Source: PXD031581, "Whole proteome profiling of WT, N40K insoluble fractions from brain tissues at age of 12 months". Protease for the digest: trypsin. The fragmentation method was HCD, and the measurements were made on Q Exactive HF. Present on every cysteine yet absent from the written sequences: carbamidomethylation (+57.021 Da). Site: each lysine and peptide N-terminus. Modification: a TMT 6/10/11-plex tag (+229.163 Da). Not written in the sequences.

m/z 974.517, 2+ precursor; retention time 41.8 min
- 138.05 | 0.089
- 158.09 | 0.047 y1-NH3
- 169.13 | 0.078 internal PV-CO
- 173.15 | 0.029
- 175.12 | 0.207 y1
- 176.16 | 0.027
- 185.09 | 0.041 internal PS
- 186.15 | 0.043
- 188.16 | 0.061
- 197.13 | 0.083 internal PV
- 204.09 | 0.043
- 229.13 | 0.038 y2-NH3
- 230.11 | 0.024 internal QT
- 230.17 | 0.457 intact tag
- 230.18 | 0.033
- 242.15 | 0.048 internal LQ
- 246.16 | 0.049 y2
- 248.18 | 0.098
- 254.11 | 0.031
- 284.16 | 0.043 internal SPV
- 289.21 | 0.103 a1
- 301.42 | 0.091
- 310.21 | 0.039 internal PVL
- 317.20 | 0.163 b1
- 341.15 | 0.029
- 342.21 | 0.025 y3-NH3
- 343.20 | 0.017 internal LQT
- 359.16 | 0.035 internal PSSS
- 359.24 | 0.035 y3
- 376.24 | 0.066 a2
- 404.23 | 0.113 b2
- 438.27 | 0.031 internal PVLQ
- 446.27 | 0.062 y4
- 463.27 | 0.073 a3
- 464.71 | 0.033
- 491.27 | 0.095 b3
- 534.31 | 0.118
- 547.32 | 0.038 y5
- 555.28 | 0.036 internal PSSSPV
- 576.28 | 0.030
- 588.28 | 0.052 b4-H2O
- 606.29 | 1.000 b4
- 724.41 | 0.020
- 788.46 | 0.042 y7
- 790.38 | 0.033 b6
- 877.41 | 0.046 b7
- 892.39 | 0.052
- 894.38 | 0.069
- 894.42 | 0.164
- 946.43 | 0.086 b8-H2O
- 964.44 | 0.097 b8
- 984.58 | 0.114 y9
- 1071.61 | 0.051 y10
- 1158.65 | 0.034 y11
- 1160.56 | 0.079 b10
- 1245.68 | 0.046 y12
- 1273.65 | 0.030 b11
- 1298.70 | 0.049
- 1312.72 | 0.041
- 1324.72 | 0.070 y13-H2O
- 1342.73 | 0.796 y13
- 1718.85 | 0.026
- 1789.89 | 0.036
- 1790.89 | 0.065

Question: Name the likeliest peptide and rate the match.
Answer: SSSDPSSSPVLQTSLAR (very strong)